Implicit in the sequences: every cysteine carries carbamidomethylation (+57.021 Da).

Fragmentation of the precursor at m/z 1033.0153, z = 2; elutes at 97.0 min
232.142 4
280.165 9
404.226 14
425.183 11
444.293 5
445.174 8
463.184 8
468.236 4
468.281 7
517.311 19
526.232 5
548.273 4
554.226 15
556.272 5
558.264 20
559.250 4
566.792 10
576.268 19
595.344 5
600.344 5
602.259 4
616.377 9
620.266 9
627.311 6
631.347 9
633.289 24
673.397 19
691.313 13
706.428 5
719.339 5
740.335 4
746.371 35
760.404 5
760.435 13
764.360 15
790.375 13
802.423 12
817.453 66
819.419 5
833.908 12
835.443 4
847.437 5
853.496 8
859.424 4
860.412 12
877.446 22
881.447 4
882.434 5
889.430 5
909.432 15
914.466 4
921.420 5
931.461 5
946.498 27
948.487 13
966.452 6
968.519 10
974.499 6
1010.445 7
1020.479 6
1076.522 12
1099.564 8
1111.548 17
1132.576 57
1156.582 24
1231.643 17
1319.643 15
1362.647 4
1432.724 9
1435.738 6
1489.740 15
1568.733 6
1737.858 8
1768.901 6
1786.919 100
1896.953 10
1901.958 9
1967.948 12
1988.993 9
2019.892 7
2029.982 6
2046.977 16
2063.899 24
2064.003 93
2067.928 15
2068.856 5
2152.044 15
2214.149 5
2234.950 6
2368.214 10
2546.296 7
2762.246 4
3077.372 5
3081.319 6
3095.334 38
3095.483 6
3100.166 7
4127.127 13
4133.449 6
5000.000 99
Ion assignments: 232.142: y2; 444.293: y4; 445.174: b4-H2O; 463.184: b4; 468.281: internal PSIGI; 548.273: a5; 558.264: b5-H2O; 576.268: b5; 631.347: internal PSIGIY; 633.289: b6; 706.428: y6; 746.371: b7; 853.496: y7; 909.432: b8; 966.452: b9; 968.519: y8; 1099.564: y9; 1156.582: y10; 1319.643: y11; 1432.724: y12; 1489.740: y13; 1768.901: y16-H2O; 1786.919: y16; 1901.958: y17
Assignment: YDPSIGIYGMDFYVVLGR 0.99
Modifications: none | Formula: C97H141N21O27S | Precursor error: +6.5 ppm | Explained intensity: 27% | Bond coverage: 13 of 17 | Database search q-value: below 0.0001 | Precursor neutral mass: 2064.016 Da | Order not shown by the fragments: P3-S4, Y13-V14, V15-L16, G17-R18

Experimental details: Material from Adineta vaga was analysed. The sample: material: whole animal soluble protein extract. The protease here was trypsin. Instrument used: timsTOF Pro.